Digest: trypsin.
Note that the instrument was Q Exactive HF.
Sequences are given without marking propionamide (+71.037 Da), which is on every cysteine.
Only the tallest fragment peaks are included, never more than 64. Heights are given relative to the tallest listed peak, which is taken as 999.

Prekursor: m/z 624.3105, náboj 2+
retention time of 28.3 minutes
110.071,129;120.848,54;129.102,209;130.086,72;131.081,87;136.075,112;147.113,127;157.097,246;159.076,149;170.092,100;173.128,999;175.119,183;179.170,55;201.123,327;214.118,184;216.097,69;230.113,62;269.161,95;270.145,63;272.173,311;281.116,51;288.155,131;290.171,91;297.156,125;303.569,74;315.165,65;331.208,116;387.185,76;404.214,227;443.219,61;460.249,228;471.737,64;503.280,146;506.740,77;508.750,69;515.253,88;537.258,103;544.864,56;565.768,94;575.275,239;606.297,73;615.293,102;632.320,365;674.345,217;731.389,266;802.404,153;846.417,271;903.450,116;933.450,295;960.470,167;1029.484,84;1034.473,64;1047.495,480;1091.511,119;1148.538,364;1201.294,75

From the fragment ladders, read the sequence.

With m/z 624.3105 and charge 2+, the precursor has a neutral mass of 1246.606 Da.

y ions read from the C-terminal end; the starting point is water plus a proton (19.018):
y1 147.113: +128.095 = K
y2 290.171: +143.058 = E(+14.02)
y3 404.214: +114.043 = N
y4 503.280: +99.066 = V
y5 632.320: +129.040 = E
y6 731.389: +99.069 = V
y7 846.417: +115.028 = D
y8 933.450: +87.033 = S
y10 1091.511: +158.061 = a gap that may be A + S, or G + T (this step gives no order)
y11 1148.538: +57.027 = G
Last y ion to whole peptide (MH+): 99.08 = V

b ladder, starting at 1.007 for a proton, read from the N-terminus:
b? 157.097: +156.090 = a gap that may be R, or G + V (this step gives no order)
b? 214.118: +57.021 = G
b? 315.165: +101.047 = T

The assignment is VGGTSDVEVNE(me)K, and calculation gives its mass as 1246.604 Da.

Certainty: 0.90
What each peak is: 147.113 = y1 +K, 290.171 = y2 +E(me), 404.214 = y3 +N, 503.280 = y4 +V, 632.320 = y5 +E, 731.389 = y6 +V, 846.417 = y7 +D, 933.450 = y8 +S, 1091.511 = y10 +GT, 1148.538 = y11 +G, 157.097 = b2 +VG, 214.118 = b3 +G, 315.165 = b4 +T, 130.086 = y1-NH3, 387.185 = y3-NH3, 508.750 = y9-H2O++, 537.258 = y10-H2O++, 565.768 = y11-H2O++, 297.156 = b4-H2O, 129.102 = a2, 615.293 = prec-H2O++, 131.081 = int GT-CO, 159.076 = int GT, 216.097 = int GGT